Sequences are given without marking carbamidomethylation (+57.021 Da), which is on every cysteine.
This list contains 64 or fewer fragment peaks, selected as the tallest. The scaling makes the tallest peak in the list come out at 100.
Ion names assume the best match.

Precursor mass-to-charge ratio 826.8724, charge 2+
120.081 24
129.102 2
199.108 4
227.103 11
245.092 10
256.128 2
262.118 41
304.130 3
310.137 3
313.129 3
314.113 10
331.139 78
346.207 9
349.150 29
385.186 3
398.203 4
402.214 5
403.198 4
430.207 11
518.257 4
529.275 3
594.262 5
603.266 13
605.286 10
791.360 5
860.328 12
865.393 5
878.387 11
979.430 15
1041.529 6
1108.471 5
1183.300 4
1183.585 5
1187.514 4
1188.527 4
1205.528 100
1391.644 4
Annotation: 120.081 [immonium F], 129.102 [y1-H2O], 199.108 [internal PE-CO], 227.103 [internal PE], 245.092 [b2-NH3], 262.118 [b2], 331.139 [b3-H2O], 346.207 [y4], 349.150 [b3], 398.203 [internal NSVP], 430.207 [b4-H2O], 518.257 [y6], 594.262 [y13-H2O^2], 603.266 [y13^2], 605.286 [y7], 791.360 [y9], 878.387 [y10], 979.430 [y11], 1108.471 [y12], 1187.514 [y13-H2O], 1188.527 [y13-H2O+i], 1205.528 [y13], 1391.644 [y15]
Peptide: FNSVPETSGESGDAGAK [99%]
Mods: none
Molecular formula: C68H105N19O29
Theoretical neutral mass: 1651.7326 Da
Precursor mass error: -1.4 ppm
Explained intensity: 86%
Bond coverage: 10 of 16
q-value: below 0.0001
Source protein: SseB protein N-terminal domain-containing protein (PANT1444_LOCUS1429, A0A7S0DZ79)
Measured neutral mass: 1651.730 Da

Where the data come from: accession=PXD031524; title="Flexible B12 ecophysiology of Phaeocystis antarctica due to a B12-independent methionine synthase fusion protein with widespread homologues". Sample: Phaeocystis antarctica. The enzyme used for digestion was trypsin. The instrument was Q Exactive.